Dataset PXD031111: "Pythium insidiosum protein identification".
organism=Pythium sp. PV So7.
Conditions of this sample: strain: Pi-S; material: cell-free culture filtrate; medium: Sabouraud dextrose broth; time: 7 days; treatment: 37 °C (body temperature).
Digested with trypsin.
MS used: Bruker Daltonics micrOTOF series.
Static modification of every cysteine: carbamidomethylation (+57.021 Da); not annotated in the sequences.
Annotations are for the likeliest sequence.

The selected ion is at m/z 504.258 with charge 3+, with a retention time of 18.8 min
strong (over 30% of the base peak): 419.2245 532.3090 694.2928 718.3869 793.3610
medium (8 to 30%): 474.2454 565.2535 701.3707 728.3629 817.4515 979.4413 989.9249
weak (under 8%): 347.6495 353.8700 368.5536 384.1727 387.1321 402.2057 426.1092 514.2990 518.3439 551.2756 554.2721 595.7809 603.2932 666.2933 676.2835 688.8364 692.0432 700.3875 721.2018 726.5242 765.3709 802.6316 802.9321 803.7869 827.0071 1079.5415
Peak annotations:
b6 2+ 347.6495
PCE internal 387.1321
y4 419.2245
y5-H2O 514.2990
y5 532.3090
b5 565.2535
b6-H2O 676.2835
b6 694.2928
y6 718.3869
a7 765.3709
b7 793.3610
y7 817.4515
b8 979.4413
Peptide call: HIGPCEVWLGNTK, probability 90%
PTMs: only the fixed ones
Share of listed intensity explained: 75%
Bonds covered: 5 of 12
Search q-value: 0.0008
From protein: Chitin-binding type-4 domain-containing protein (P43SY_011244, A0AAD5L643)
Residues: 97-109
Precursor neutral mass: 1509.752 Da
Stretches of unproven order: H1-C5, G10-K13